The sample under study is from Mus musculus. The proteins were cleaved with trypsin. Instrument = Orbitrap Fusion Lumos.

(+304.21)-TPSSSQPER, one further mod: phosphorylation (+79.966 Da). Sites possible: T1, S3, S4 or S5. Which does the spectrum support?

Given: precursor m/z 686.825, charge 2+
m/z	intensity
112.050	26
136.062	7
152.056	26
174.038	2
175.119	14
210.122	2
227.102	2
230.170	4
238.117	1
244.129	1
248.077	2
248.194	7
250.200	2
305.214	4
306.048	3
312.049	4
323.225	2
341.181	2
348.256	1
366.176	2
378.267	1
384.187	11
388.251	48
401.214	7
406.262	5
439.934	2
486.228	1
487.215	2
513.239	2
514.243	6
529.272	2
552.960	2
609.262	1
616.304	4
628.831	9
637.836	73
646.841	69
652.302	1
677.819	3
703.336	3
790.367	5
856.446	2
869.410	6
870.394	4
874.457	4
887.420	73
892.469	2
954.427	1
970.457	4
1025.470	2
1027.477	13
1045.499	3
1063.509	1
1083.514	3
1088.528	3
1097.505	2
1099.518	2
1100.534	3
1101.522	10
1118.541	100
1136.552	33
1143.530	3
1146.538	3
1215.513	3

Placement on T1 fits b1 at 486.228, y7 at 790.367 and y8 at 887.420; placement on S3 does not. There is a fit between y6 at 703.336, y7 at 790.367 and y8 at 887.420 and T1, and none between y6 at 703.336, y7 at 790.367 and y8 at 887.420 and S4. The assignment to T1 agrees with y5 at 616.304, y7 at 790.367 and y8 at 887.420, while the assignment to S5 does not. The site is T1, that is, (+304.21)-T(+79.97)PSSSQPER.

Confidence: 0.99
Ion assignments:
175.119  y1
401.214  y3
529.272  y4
616.304  y5
703.336  y6
790.367  y7
887.420  y8
486.228  b1
384.187  y3-NH3
869.410  y8-H2O
870.394  y8-NH3
652.302  b3-H2O
874.457  b6-H3PO4
954.427  b6-H2O
637.836  parent-H3PO4^2+
677.819  parent-H2O^2+
487.215  int. PSSSQ
305.214  tag ion